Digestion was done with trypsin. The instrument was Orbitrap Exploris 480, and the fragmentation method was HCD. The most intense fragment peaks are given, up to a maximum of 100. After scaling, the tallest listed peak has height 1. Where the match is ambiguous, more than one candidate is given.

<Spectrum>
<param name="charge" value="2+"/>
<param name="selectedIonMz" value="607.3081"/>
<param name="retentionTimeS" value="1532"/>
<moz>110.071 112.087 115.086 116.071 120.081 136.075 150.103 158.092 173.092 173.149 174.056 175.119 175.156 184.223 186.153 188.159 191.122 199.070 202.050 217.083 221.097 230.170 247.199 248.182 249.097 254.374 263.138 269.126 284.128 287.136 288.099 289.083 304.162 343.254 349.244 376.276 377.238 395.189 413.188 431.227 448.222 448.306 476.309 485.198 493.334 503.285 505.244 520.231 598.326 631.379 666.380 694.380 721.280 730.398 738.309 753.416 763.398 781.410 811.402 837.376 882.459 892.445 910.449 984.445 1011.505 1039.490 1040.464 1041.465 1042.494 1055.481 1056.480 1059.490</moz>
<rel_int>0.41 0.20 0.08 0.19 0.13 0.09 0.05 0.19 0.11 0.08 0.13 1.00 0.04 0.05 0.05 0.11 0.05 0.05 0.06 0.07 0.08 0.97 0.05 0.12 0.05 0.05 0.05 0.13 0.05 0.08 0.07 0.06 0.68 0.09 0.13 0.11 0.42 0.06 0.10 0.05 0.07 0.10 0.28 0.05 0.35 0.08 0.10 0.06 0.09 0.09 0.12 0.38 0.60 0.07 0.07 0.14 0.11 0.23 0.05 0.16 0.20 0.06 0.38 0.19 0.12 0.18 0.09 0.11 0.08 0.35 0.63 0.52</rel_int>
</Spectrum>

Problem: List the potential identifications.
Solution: (+229.16)-FVW(+31.99)SEER [probable]

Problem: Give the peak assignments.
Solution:
112.087	imm. R-NH3
120.081	imm. F
158.092	y1-NH3
175.119	y1
199.070	internal-SE-H2O
217.083	internal-SE
230.170	tag ion
287.136	y2-NH3
304.162	y2
349.244	a1
377.238	b1
448.306	a2
476.309	b2
520.231	y4
666.380	a3
694.380	b3
721.280	y5-NH3
738.309	y5
753.416	a4
763.398	b4-H2O
781.410	b4
837.376	y6
882.459	a5
892.445	b5-H2O
910.449	b5
1011.505	a6
1039.490	b6

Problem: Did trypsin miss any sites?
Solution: No site was missed.